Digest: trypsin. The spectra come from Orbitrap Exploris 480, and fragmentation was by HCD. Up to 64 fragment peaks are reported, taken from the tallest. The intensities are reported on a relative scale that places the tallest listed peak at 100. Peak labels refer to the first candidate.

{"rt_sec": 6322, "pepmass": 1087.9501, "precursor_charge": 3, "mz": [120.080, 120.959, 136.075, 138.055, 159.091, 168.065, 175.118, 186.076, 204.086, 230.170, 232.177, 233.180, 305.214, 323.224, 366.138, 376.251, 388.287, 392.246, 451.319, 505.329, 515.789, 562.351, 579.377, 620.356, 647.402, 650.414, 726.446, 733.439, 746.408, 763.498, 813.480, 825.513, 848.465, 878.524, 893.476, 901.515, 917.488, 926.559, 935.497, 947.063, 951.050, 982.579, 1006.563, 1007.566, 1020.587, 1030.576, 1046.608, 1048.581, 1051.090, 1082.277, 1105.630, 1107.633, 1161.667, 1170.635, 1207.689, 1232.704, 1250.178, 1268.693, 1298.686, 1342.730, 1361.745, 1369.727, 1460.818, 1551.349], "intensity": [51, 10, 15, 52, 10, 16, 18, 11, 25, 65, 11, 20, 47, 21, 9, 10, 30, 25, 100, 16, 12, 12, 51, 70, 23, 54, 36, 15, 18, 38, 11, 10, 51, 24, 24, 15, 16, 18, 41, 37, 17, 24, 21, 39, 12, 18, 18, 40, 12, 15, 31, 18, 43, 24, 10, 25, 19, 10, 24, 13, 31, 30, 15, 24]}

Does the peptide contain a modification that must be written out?
Yes, this peptide has a TMTpro tag on the N-terminus, a TMTpro tag on K12 and a TMTpro tag on K21.

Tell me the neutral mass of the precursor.
With 1.00728 as the proton mass, (m/z − 1.00728) × 3 = 3260.828 Da.

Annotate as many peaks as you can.
451.32  y1 +K[TMTpro]
579.38  y2 +Q
650.41  y3 +A
763.50  y4 +I
878.52  y5 +D
1007.57  y6 +E
1170.64  y7 +Y
1298.69  y8 +Q
1369.73  y9 +A
901.52  y10 2+ +K[TMTpro]
951.05  y11 2+ +V
1051.09  y13 2+ +AE
1107.63  y14 2+ +I
1207.69  y16 2+ +SI
392.25  b1 +[TMTpro]-S
505.33  b2 +L
620.36  b3 +D
733.44  b4 +L
848.47  b5 +D
935.50  b6 +S
1048.58  b7 +I
1161.67  b8 +I
1232.70  b9 +A
1361.75  b10 +E
1460.82  b11 +V
947.06  b12 2+ +K[TMTpro]
982.58  b13 2+ +A
1046.61  b14 2+ +Q
1250.18  b17 2+ +YED
562.35  y2-NH3
1006.56  y12-H2O 2+
917.49  b6-H2O
1030.58  b7-H2O
1020.59  a7
1082.28  precursor-NH3 3+
136.08  immonium Y
305.21  intact tag

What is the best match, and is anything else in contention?
[TMTpro]-SLDLDSIIAEVK[TMTpro]AQYEDIAQK[TMTpro], probability 0.99